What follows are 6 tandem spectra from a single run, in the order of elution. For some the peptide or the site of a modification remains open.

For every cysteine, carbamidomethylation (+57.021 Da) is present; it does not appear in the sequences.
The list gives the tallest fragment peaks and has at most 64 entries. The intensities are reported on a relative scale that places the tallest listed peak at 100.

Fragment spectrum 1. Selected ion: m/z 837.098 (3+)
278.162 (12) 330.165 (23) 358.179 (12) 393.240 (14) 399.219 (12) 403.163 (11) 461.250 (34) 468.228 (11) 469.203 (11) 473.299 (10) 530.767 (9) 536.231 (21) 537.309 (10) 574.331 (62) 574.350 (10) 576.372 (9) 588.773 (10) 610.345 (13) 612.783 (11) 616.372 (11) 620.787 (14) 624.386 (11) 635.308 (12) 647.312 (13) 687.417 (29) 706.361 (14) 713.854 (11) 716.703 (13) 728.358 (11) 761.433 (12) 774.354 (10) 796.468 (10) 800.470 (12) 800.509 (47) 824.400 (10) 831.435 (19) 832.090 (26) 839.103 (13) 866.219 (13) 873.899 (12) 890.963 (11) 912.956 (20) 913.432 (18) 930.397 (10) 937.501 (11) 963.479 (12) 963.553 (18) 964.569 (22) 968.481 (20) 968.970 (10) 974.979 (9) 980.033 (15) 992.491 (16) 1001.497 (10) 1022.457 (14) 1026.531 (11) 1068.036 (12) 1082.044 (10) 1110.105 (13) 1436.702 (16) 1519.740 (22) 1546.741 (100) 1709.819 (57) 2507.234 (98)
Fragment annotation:
ion	m/z
y4	461.250
y5 +L	574.331
y6 +I	687.417
y7 +L	800.509
y8 +Y	963.553
y10++ +QQ	610.345
b5	624.386
b6 +H	761.433
b13	1546.741
b14 +Y	1709.819
b16++ +LI	968.481
b18++ +LN	1082.044
y9-H2O++	537.309
b9-H2O++	530.767
p-NH3+++	831.435
int. PDQQ	469.203
Suggested sequence: FIHLLHSDDPDQQYLILNTAR (prob. 90%)
Calculated monoisotopic mass: 2508.2761 Da; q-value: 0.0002

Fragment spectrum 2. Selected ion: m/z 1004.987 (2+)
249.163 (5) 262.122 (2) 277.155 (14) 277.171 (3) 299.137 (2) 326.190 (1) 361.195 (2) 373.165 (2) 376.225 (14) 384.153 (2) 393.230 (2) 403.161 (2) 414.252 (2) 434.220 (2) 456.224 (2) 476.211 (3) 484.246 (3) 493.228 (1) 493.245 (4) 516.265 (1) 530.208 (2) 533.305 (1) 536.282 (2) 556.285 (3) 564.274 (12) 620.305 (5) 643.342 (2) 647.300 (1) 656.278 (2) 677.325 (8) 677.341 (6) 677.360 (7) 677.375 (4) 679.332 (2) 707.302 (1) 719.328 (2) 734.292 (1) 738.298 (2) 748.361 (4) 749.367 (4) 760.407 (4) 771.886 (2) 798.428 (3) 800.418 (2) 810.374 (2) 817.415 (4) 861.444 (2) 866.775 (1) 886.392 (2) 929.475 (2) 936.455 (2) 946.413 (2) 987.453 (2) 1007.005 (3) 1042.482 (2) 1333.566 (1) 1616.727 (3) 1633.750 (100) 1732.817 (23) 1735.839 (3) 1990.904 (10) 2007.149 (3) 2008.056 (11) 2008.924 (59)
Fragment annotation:
ion	m/z
y4	434.220
y5 +W	620.305
y6 +G	677.325
y7 +A	748.361
y8 +I	861.444
y15	1633.750
y16 +V	1732.817
b2 +YI	277.155
b3 +V	376.225
y15-NH3	1616.727
a2	249.163
int. ICE	403.161
Suggested sequence: YIVPDGTICEIAGWGETK (prob. 90%)
Calculated monoisotopic mass: 2007.9612 Da; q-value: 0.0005

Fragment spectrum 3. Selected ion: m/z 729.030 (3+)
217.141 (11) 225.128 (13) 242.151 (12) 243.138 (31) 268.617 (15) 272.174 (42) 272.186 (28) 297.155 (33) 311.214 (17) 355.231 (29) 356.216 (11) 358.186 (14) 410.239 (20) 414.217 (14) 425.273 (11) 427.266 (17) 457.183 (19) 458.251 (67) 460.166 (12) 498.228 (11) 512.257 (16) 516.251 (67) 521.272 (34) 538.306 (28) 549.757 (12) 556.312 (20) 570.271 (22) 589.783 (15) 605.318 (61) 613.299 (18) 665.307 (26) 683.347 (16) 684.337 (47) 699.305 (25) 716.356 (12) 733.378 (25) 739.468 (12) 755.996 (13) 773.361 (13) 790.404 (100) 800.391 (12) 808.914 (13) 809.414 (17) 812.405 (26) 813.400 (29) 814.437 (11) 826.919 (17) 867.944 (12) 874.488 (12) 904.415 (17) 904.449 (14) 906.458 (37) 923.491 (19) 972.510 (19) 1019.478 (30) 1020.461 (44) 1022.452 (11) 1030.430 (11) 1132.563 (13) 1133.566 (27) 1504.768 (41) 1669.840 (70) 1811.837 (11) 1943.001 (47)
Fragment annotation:
ion	m/z
y2 +PR	272.174
y3 +W	458.251
y4 +F	605.318
y5 +Q	733.378
y6 +G	790.404
y7 +N	904.449
y8 +D	1019.478
y9 +L	1132.563
y14	1669.840
b2 +EI	243.138
b3 +L	356.216
b4 +C	516.251
b5 +P	613.299
b6 +A	684.337
b7 +Q	812.405
y5-NH3	716.356
y6-NH3	773.361
y14-NH3++	826.919
y15-H2O	1811.837
b2-H2O	225.128
b4-H2O	498.228
int. QI	242.151
int. PAQ	297.155
int. PAQI	410.239
Suggested sequence: EILCPAQIQLDNGQFWPR (prob. 99%)
Calculated monoisotopic mass: 2184.0786 Da; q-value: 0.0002

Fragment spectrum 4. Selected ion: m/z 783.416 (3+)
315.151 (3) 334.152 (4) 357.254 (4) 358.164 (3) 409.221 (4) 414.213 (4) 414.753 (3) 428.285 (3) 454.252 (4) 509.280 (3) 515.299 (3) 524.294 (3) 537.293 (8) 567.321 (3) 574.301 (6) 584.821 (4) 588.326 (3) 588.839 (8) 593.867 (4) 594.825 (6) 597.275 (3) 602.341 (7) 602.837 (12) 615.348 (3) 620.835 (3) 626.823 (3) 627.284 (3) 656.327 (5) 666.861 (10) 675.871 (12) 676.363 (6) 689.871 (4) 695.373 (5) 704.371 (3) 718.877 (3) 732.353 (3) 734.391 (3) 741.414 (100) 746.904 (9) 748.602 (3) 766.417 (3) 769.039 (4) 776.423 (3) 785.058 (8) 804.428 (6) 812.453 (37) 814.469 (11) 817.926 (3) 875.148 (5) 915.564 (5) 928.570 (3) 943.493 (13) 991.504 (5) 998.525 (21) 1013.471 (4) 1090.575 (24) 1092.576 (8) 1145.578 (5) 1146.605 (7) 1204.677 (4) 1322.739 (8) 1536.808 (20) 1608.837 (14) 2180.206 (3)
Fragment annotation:
ion	m/z
y3 +PLK	357.254
y4 +A	428.285
y7 +PES	741.414
y8 +A	812.453
y9 +W	998.525
y10 +F	1145.578
b8	943.493
b9 +F	1090.575
b10++ +I	602.341
b11++ +F	675.871
b12 +W	1536.808
b13++ +A	804.428
y11-H2O++	620.835
b7-NH3++	414.213
b11-H2O++	666.861
b19-H2O++	1092.576
int. FW	334.152
Suggested sequence: ETKKEDLVFIFWAPESAPLK (prob. 90%)
Calculated monoisotopic mass: 2347.2464 Da; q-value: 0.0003

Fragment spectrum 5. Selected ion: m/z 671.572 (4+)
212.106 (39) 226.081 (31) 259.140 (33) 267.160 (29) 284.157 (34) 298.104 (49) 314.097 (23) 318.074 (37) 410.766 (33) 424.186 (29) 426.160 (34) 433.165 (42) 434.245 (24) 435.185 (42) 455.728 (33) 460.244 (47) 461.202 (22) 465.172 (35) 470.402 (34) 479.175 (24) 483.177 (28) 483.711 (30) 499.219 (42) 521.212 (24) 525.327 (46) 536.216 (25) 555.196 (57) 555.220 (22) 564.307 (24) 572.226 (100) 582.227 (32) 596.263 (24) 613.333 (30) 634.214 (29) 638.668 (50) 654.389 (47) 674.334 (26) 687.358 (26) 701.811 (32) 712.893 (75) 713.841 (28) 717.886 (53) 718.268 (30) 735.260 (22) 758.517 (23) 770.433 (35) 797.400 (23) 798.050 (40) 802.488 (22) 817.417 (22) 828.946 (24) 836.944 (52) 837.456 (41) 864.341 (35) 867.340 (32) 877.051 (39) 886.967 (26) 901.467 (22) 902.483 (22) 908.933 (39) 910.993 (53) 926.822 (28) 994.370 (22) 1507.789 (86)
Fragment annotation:
ion	m/z
y5	654.389
y12++	712.893
y14++ +FT	836.944
b5	572.226
b7 +YE	864.341
y13-H2O	1507.789
y15-H2O++	901.467
b4-H2O	483.177
b5-NH3	555.196
b6-NH3	718.268
b8-NH3	994.370
int. EFF	424.186
int. DAYE	479.175
Suggested sequence: EQQDAYEFFTSLVDQLDEHLKK (prob. 60%)

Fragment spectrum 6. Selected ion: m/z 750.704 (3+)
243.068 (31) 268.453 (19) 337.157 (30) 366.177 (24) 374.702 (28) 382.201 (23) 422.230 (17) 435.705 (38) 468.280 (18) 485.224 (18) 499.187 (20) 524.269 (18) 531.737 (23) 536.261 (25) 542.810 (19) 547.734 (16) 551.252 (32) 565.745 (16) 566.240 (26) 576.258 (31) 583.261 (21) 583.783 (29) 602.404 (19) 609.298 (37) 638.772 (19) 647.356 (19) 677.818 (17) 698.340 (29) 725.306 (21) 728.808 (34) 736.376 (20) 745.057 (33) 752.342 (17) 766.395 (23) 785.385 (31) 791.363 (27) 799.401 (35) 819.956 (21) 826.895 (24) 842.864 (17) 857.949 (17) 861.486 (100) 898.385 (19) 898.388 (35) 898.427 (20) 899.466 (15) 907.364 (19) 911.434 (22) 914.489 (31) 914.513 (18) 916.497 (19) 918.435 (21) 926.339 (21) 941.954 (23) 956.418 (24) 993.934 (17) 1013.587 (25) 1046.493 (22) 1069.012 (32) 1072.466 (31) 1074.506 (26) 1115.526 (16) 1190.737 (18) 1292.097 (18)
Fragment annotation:
ion	m/z
y5	647.356
y6++ +T	374.702
y7 +L	861.486
b4	337.157
b6 +DV	551.252
b9 +FEA	898.388
b12++ +YSQ	638.772
y7-H2O++	422.230
y9-H2O++	542.810
b11-H2O++	565.745
Suggested sequence: GHAADVFEAYSQLLTEMVLR (prob. 90%)
Calculated monoisotopic mass: 2249.1151 Da; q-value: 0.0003

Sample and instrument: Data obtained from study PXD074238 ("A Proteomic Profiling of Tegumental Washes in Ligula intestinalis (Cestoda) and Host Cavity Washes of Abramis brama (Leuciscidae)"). Experimental condition: extract: PBS wash with protease inhibitors. The peptides come from proteins digested with trypsin. Tandem mass spectra were obtained on timsTOF Pro.